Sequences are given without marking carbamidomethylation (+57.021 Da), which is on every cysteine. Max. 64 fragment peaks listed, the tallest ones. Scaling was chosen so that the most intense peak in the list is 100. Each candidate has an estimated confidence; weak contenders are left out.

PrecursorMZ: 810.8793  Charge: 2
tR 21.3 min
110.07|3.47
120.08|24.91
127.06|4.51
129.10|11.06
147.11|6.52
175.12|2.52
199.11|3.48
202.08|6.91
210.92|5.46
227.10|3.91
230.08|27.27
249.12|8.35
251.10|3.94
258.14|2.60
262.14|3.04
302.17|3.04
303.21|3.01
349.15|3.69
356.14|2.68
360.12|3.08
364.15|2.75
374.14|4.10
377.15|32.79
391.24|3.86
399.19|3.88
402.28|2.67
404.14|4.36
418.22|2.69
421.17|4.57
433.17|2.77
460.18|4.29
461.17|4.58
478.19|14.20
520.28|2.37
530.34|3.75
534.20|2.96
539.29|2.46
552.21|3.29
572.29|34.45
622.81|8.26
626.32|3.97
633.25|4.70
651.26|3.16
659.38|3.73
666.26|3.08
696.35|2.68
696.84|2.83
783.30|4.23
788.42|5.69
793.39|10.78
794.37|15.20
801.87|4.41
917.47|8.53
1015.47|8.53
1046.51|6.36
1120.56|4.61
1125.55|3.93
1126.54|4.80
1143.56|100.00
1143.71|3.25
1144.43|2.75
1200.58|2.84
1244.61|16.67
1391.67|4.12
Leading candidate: NDFTPEEEEQVRK, probability 0.99
Formula: C68H105N19O27; Calculated mass: 1619.7427 Da; Mass error: +0.8 ppm; Matched intensity: 74%; Backbone bonds with an ion: 11 of 12; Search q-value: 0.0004; Precursor neutral mass: 1619.744 Da
Annotated peaks: imm. F at 120.08 | y1-H2O at 129.10 | y1 at 147.11 | int. TP at 199.11 | a2 at 202.08 | int. PE at 227.10 | b2 at 230.08 | int. FT at 249.12 | y2 at 303.21 | a3 at 349.15 | int. PEE at 356.14 | b3-NH3 at 360.12 | int. DFT at 364.15 | b3 at 377.15 | y3 at 402.28 | b4-H2O at 460.18 | b4-NH3 at 461.17 | b4 at 478.19 | y4 at 530.34 | y9++ at 572.29 | y10++ at 622.81 | y5 at 659.38 | y11++ at 696.35 | y11++ 13C at 696.84 | y6 at 788.42 | prec-H2O++ at 801.87 | y7 at 917.47 | y8 at 1046.51 | y9-H2O at 1125.55 | y9-NH3 at 1126.54 | y9 at 1143.56 | y10 at 1244.61 | y11 at 1391.67

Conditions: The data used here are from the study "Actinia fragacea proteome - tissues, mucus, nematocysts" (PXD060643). Sample origin: Actinia fragacea. Sample conditions: extract: SDT buffer protein extract, trypsin digest. Peptides were produced with trypsin as the protease. Run on Q Exactive HF, fragmented with HCD.